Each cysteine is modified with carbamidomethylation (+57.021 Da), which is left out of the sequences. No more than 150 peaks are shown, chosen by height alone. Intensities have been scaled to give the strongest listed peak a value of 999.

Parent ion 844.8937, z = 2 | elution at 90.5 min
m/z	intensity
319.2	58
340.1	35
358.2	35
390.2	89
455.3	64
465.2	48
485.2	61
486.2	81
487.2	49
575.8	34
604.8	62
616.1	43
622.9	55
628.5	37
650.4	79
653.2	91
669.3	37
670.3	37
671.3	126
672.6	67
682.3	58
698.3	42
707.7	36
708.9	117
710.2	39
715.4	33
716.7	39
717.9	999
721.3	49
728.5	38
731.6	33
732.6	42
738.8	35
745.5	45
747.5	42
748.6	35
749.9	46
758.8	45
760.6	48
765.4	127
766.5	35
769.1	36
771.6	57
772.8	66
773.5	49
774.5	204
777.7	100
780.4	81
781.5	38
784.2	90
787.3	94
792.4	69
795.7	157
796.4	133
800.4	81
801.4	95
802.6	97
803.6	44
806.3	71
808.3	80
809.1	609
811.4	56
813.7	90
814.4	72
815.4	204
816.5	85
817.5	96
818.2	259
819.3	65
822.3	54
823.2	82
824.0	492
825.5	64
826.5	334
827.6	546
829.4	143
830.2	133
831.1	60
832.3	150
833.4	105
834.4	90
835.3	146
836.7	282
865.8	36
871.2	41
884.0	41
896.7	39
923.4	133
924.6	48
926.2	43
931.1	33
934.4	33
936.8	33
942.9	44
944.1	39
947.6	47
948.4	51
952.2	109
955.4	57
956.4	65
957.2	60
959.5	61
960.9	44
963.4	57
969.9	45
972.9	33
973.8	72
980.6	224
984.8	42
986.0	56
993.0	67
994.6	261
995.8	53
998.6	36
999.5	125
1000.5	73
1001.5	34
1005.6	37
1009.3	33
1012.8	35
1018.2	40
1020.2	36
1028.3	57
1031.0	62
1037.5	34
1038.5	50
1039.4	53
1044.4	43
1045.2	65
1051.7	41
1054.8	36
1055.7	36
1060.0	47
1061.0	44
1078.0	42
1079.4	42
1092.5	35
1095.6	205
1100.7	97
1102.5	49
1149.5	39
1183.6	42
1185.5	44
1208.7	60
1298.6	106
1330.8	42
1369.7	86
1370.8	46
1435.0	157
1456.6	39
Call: [+43.0058]-TDVETTYADFIASGR, 35%
Identified fragments: {"319.2": "y(3)", "390.2": "y(4)", "650.4": "y(6)", "765.4": "y(7)", "999.5": "y(9)", "1100.7": "y(10)", "1039.4": "b(9)", "486.2": "y(5)-17", "747.5": "y(7)-18", "1183.6": "y(11)-18", "835.3": "b(7)-18", "766.5": "y(7)+i", "1000.5": "y(9)+i"}

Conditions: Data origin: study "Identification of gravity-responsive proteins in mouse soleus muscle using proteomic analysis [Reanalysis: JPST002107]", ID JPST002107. The sample derives from Mus musculus. Soleus muscle proteins, apparently split into soluble and insoluble fractions, tryptic digestion, LC-MS/MS data-dependent acquisition on LTQ Orbitrap Elite; Mascot search against UniProt, 1% FDR; label-free quantification in Progenesis. Proteins were subjected to digestion with trypsin. The measurements used LTQ Orbitrap Elite as the mass spectrometer and CID for fragmentation. MS2 resolution: low (0.5 m/z tolerance).